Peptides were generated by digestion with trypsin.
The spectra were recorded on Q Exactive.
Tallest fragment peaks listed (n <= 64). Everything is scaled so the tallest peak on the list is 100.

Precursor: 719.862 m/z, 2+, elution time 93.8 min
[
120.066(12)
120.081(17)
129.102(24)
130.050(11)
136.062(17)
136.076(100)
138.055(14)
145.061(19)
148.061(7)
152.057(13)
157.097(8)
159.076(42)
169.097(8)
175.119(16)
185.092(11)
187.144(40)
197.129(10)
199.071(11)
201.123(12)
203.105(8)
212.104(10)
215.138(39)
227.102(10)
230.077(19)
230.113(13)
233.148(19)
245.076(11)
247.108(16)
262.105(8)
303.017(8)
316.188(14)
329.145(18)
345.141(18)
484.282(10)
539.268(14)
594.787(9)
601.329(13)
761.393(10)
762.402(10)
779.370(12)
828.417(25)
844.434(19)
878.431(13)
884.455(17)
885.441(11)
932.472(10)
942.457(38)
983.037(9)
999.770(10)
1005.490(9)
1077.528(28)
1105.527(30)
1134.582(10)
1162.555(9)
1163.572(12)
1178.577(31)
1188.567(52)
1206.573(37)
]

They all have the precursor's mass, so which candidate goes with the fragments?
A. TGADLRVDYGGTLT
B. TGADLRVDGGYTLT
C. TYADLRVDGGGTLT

Answer: B

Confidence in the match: 0.99
What each peak is: 120.066: y(1); 136.076: immonium Y; 159.076: b(2); 212.104: b(3)-H2O; 215.138: y(2)-H2O; 230.077: int DGG; 230.113: b(3); 233.148: y(2); 316.188: y(3)-H2O; 329.145: int VDGG; 345.141: b(4); 594.787: b(12)-H2O++; 828.417: b(8); 885.441: b(9); 942.457: b(10); 1077.528: a(11); 1105.527: b(11); 1178.577: a(12); 1188.567: b(12)-H2O; 1206.573: b(12)